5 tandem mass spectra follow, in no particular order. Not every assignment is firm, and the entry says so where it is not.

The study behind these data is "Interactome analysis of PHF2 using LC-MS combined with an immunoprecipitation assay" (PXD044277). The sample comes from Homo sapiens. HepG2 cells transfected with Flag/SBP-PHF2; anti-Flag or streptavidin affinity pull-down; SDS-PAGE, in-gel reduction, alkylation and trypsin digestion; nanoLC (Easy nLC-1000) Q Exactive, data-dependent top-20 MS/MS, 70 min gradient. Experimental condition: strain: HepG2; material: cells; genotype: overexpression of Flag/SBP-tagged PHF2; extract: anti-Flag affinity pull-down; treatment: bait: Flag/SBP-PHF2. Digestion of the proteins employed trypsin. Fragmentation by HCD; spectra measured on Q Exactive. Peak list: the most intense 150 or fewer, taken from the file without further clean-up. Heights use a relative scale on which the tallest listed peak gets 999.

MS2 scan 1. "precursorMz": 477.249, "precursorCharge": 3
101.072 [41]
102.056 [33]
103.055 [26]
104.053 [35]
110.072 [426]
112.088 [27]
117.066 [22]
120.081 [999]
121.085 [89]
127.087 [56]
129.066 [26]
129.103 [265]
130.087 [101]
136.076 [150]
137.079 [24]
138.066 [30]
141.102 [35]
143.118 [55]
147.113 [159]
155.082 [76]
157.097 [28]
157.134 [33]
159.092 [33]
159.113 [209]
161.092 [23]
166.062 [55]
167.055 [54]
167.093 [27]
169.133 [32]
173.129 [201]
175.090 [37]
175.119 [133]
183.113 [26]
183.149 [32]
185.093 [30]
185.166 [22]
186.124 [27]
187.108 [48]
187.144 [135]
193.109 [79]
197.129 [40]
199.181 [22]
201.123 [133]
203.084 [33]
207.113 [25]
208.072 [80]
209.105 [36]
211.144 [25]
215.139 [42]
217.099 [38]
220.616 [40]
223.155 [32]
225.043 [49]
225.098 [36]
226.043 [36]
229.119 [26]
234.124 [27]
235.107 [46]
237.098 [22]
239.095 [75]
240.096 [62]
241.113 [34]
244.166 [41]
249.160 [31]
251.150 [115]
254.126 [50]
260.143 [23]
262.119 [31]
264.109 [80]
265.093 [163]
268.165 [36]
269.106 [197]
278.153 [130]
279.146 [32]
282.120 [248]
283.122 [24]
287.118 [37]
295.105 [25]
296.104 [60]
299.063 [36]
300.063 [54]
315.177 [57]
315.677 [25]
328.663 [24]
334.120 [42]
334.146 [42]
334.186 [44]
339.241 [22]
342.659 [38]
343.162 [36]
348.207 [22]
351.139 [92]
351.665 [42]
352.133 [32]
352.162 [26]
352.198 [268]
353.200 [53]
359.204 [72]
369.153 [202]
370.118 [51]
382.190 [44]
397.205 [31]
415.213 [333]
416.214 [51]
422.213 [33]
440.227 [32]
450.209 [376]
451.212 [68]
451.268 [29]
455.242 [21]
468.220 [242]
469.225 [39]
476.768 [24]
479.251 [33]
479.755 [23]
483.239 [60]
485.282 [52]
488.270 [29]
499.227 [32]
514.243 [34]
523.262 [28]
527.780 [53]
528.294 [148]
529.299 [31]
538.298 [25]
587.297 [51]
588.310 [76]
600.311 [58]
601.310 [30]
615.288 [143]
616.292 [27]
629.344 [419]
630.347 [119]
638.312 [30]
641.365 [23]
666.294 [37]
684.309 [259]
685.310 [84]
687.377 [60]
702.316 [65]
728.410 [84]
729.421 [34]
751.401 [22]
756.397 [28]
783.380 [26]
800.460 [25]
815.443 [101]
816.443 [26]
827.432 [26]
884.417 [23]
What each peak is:
immonium M 104.053
immonium H 110.072
a1 117.066
immonium F 120.081
immonium F isotope 121.085
y1-H2O 129.103
y1-NH3 130.087
y1 147.113
int SV-CO 159.113
int VT-CO 173.129
int VT-H2O 183.113
int SV 187.108
int TI-CO 187.144
int TI-H2O 197.129
int VT 201.123
int FS-CO 207.113
int TI 215.139
int IH-CO 223.155
int HS 225.098
int FS 235.107
int HM-CO 241.113
int IH 251.150
a2 254.126
y2-H2O 260.143
b2-H2O 264.109
int HM 269.106
y2 278.153
b2 282.120
b2 isotope 283.122
y5++ 315.177
y5++ isotope 315.677
int TIH-H2O 334.186
b6-H2O++ 342.659
b3-H2O 351.139
b6++ 351.665
int TIH 352.198
int TIH isotope 353.200
b3 369.153
int IHM 382.190
y3-H2O 397.205
y3 415.213
y3 isotope 416.214
a4 440.227
b4-H2O 450.209
b4-H2O isotope 451.212
int VTIH 451.268
b4 468.220
b4 isotope 469.225
int TIHM 483.239
y4 528.294
y4 isotope 529.299
a5 587.297
b5 615.288
b5 isotope 616.292
y5 629.344
y5 isotope 630.347
b6-H2O 684.309
b6-H2O isotope 685.310
b6 702.316
y6 728.410
b7-H2O 783.380
y7 815.443
y7 isotope 816.443
b8-H2O 884.417
Sequences that fit:
* (cam)-SHSVFSVTIHMK 60%
* SH(cam)SVFSVTIHMK 15%
* another sequence or form 25%
Positional isomers that this scan does not fully resolve.
Neutral mass: 1428.725 Da

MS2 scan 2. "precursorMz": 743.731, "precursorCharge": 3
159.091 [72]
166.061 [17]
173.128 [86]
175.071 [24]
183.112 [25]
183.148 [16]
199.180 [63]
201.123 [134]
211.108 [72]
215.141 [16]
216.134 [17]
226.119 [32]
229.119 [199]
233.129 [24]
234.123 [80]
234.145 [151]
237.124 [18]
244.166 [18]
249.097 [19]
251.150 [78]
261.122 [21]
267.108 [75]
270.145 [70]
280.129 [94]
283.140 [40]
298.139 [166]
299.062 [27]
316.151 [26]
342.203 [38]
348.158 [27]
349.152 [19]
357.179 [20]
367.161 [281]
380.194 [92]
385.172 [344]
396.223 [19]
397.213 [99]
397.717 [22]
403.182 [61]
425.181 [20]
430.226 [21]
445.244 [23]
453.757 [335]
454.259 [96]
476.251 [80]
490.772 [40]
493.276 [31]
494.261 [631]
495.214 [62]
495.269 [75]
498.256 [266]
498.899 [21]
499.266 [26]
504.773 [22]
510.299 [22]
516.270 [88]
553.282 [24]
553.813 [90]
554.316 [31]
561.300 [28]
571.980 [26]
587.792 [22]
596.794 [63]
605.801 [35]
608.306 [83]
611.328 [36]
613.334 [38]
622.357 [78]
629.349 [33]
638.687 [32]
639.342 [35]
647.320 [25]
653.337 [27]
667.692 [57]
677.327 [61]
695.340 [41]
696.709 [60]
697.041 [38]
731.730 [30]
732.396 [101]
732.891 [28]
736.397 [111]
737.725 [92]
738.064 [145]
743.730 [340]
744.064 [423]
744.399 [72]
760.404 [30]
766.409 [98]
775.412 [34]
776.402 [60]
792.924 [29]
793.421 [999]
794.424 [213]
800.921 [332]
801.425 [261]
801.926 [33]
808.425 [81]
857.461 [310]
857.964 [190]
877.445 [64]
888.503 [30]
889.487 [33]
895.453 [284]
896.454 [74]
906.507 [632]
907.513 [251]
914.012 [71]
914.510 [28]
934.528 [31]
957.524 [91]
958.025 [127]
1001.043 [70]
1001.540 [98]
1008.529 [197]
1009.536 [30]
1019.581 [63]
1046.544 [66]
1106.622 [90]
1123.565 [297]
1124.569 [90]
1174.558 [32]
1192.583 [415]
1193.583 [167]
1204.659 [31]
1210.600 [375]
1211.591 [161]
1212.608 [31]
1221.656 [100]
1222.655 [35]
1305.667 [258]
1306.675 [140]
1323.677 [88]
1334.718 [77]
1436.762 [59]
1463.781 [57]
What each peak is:
int SS 175.071
a2 201.123
b2-H2O 211.108
y2-H2O 216.134
b2 229.119
int PY-CO 233.129
y2 234.145
int HE-H2O 249.097
int IH 251.150
int PY 261.122
int HE 267.108
b3-H2O 298.139
b3 316.151
int PYS 348.158
int IHE 380.194
b4-H2O 385.172
y3 397.213
b4 403.182
y8-NH3++ 445.244
y8++ 453.757
y8++ isotope 454.259
y4-H2O 476.251
int IIHE 493.276
y4 494.261
y4 isotope 495.269
b5-H2O 498.256
b9++ 504.773
y9++ 510.299
b5 516.270
b10-H2O++ 553.282
y10++ 553.813
y10++ isotope 554.316
b11-H2O++ 596.794
b11++ 605.801
y11++ 611.328
y5 622.357
b6 629.349
y17+++ 638.687
b12-H2O++ 653.337
y18+++ 667.692
y19+++ 696.709
y19+++ isotope 697.041
y13++ 732.396
y13++ isotope 732.891
y6 736.397
precursor-H2O+++ 737.725
precursor-NH3+++ 738.064
precursor+++ 743.730
precursor+++ isotope 744.064
precursor+++ 2nd isotope 744.399
b7 766.409
y7-H2O 775.412
y7-NH3 776.402
y7 793.421
y7 isotope 794.424
y14++ 800.921
y14++ isotope 801.425
y14++ 2nd isotope 801.926
y15++ 857.461
y15++ isotope 857.964
b8-H2O 877.445
y8-H2O 888.503
y8-NH3 889.487
b8 895.453
b8 isotope 896.454
y8 906.507
y8 isotope 907.513
y16++ 914.012
y16++ isotope 914.510
y17++ 957.524
y17++ isotope 958.025
y18++ 1001.043
y18++ isotope 1001.540
b9 1008.529
b9 isotope 1009.536
y9 1019.581
y10 1106.622
b10 1123.565
b10 isotope 1124.569
b11-H2O 1192.583
b11-H2O isotope 1193.583
b11 1210.600
y11 1221.656
y11 isotope 1222.655
b12-H2O 1305.667
b12-H2O isotope 1306.675
b12 1323.677
y12 1334.718
b13 1436.762
y13 1463.781
Sequences that fit:
* (fo)-LSSSIIHEIDSILGNKPYSK 85%
* another sequence or form 15%
Modified residues: formylation on the N-terminus
Bond coverage: 18 of 19
Neutral mass: 2228.171 Da
Residues the ladder does not order: S19-K20

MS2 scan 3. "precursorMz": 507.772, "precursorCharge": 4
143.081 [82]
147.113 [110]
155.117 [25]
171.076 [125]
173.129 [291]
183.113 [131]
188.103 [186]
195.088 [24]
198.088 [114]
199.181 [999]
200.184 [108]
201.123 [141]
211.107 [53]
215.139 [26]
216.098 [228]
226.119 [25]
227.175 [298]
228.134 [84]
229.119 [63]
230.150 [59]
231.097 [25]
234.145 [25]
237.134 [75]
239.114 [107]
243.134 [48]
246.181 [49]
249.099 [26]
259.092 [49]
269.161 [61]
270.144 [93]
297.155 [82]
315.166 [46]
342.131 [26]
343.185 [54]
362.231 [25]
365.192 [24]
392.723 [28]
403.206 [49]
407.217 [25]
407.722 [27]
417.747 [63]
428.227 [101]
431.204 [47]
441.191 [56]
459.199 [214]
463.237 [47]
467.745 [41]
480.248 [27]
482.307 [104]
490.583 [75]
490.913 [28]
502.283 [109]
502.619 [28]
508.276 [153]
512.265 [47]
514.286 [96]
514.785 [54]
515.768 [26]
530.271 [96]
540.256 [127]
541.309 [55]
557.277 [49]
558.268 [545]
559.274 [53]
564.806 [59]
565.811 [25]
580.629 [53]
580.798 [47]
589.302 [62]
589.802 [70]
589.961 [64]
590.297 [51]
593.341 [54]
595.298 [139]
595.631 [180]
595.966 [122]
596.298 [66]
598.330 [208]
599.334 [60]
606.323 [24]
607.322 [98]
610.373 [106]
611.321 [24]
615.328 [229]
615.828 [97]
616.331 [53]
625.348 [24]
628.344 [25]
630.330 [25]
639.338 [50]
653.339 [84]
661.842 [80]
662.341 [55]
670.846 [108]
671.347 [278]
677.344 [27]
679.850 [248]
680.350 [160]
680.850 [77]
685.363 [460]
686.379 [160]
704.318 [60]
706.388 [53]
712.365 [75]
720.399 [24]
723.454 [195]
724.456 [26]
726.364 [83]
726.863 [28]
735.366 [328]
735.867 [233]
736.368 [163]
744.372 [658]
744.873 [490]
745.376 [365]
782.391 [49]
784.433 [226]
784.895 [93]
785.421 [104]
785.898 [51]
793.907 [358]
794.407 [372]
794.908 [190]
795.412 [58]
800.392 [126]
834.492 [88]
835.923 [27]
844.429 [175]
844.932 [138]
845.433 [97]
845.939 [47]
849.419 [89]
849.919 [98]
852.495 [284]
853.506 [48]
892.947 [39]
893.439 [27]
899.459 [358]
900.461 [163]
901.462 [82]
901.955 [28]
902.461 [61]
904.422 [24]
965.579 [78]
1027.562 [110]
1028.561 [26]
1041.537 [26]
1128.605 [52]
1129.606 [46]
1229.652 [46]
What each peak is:
y1 147.113
int TV-CO 173.129
int TV-H2O 183.113
int NT-CO 188.103
int NT-H2O 198.088
a2 199.181
a2 isotope 200.184
int TV 201.123
int VE-H2O 211.107
int NT 216.098
b2 227.175
int LN 228.134
int VE 229.119
int TK 230.150
int ET 231.097
y2 234.145
int EE 259.092
int NTV-H2O 297.155
int NTV 315.166
y6++ 343.185
int GLH(cam) 365.192
y7++ 392.723
y3 428.227
y9++ 514.286
y9++ isotope 514.785
y4 541.309
y10++ 564.806
y5 598.330
y5 isotope 599.334
y11-H2O++ 606.323
y11++ 615.328
y11++ isotope 615.828
y11++ 2nd isotope 616.331
y12-H2O++ 670.846
y12++ 679.850
y12++ isotope 680.350
y12++ 2nd isotope 680.850
y6 685.363
b7-NH3 782.391
y7 784.433
y14-H2O++ 784.895
y14++ 793.907
y14++ isotope 794.407
y14++ 2nd isotope 794.908
y14++ 3rd isotope 795.412
y15-NH3++ 835.923
y15++ 844.429
y15++ isotope 844.932
y15++ 2nd isotope 845.433
y15++ 3rd isotope 845.939
y16-NH3++ 892.947
y8 899.459
y8 isotope 900.461
y8 2nd isotope 901.462
y8 3rd isotope 902.461
y9 1027.562
y9 isotope 1028.561
y10 1128.605
y10 isotope 1129.606
y11 1229.652
Sequences that fit:
* LLNTVEETTKDVSGLH(cam)SK 70%
* another sequence or form 30%
Neutral mass: 2027.059 Da

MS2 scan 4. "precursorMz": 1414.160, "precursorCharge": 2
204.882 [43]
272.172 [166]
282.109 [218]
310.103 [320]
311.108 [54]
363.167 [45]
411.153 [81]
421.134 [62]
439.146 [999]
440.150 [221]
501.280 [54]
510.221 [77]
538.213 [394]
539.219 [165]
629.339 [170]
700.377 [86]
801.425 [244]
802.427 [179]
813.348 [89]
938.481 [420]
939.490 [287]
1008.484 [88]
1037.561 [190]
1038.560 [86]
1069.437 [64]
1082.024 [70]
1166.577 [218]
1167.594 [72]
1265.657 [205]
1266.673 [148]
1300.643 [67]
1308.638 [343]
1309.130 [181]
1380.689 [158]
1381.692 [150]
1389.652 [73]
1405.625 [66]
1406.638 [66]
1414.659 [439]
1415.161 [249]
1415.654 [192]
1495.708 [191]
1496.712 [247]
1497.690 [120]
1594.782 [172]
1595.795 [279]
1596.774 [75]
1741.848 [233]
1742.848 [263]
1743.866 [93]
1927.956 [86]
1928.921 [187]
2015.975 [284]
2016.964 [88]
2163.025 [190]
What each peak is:
y2 272.172
a3 282.109
b3 310.103
b3 isotope 311.108
int QFS 363.167
a4 411.153
b4-H2O 421.134
b4 439.146
b4 isotope 440.150
y4 501.280
a5 510.221
b5 538.213
b5 isotope 539.219
y5 629.339
y6 700.377
y7 801.425
y7 isotope 802.427
b7 813.348
y8 938.481
y8 isotope 939.490
y9 1037.561
y9 isotope 1038.560
b9-NH3 1069.437
y10 1166.577
y11 1265.657
y12 1380.689
y12 isotope 1381.692
precursor-NH3++ 1405.625
y13 1495.708
y13 isotope 1496.712
y14 1594.782
y14 isotope 1595.795
y15 1741.848
y15 isotope 1742.848
y15 2nd isotope 1743.866
y16 1927.956
Sequences that fit:
* D(-h2o)DPEVQFSWFVDDVEVHTAQTQPR 40%
* DD(-h2o)PEVQFSWFVDDVEVHTAQTQPR 40%
* another sequence or form 20%
Positional isomers that this scan does not fully resolve.
Neutral mass: 2826.305 Da

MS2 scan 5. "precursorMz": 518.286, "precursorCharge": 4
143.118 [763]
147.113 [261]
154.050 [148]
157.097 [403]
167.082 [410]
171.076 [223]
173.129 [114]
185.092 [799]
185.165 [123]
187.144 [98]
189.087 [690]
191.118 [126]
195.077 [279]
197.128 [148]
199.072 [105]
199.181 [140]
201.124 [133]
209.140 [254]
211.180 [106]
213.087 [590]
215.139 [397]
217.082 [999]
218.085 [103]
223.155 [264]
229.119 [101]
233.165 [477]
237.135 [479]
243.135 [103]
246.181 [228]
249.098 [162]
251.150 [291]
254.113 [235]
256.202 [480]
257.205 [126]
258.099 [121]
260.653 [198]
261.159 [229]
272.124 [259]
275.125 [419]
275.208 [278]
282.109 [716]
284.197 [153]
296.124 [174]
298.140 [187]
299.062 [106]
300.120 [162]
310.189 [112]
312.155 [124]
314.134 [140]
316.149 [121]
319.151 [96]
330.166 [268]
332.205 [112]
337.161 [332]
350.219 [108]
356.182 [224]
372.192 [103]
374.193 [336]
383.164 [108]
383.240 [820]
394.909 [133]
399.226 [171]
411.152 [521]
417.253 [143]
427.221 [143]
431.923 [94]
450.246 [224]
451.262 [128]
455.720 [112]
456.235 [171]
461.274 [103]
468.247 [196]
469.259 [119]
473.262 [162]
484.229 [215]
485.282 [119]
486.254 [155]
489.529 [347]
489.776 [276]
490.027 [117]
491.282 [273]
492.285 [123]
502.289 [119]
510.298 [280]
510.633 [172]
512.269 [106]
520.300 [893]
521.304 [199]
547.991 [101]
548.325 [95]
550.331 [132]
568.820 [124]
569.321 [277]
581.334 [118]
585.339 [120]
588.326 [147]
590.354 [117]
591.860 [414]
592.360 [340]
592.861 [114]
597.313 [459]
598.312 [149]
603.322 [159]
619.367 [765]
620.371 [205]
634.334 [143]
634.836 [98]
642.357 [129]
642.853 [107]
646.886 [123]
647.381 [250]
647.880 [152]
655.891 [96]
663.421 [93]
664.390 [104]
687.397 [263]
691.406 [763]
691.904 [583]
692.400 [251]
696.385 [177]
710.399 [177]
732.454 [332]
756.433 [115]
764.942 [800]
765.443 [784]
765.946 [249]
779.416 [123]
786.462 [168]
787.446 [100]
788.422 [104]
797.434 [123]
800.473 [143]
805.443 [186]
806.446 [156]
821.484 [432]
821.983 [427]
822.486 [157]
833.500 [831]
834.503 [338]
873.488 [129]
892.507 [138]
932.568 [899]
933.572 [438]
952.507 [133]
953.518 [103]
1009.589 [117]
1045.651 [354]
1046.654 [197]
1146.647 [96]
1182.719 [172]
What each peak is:
y1 147.113
int VT-CO 173.129
a2 185.092
int TI-CO 187.144
int SE-CO 189.087
b2-H2O 195.077
int TI-H2O 197.128
int SE-H2O 199.072
int VT 201.124
int VH-CO 209.140
b2 213.087
int TI 215.139
int SE 217.082
int SE isotope 218.085
int HI-CO 223.155
int LF-CO 233.165
int VH 237.135
int EL 243.135
y2 246.181
int HI 251.150
y4++ 260.653
int LF 261.159
a3 272.124
int HH 275.125
b3-H2O 282.109
int PSE-H2O 296.124
b3 300.120
y5++ 310.189
int SEL-H2O 312.155
int PSE 314.134
int SEL 330.166
int AQH 337.161
int HIV 350.219
int VHH 374.193
y3 383.240
y10+++ 394.909
b4-H2O 411.152
y7++ 417.253
int PSEL 427.221
int AQHI 450.246
y12+++ 461.274
int VHHV 473.262
int FAQH 484.229
y17++++ 489.529
y17++++ isotope 489.776
y17++++ 2nd isotope 490.027
y4-H2O 502.289
y13+++ 510.298
y13+++ isotope 510.633
y4 520.300
y4 isotope 521.304
y14+++ 547.991
y14+++ isotope 548.325
y10++ 591.860
y10++ isotope 592.360
y10++ 2nd isotope 592.861
y5 619.367
y5 isotope 620.371
y11-H2O++ 646.886
y11-NH3++ 647.381
y11-NH3++ isotope 647.880
y11++ 655.891
y12++ 691.406
y12++ isotope 691.904
y12++ 2nd isotope 692.400
y6 732.454
y13-NH3++ 756.433
y13++ 764.942
y13++ isotope 765.443
y13++ 2nd isotope 765.946
y14++ 821.484
y14++ isotope 821.983
y14++ 2nd isotope 822.486
y7 833.500
y7 isotope 834.503
y8 932.568
y8 isotope 933.572
y9 1045.651
y9 isotope 1046.654
y10 1182.719
Sequences that fit:
* (fo)-SPSELFAQHIVTIVHHVK 75%
* another sequence or form 25%
Neutral mass: 2069.115 Da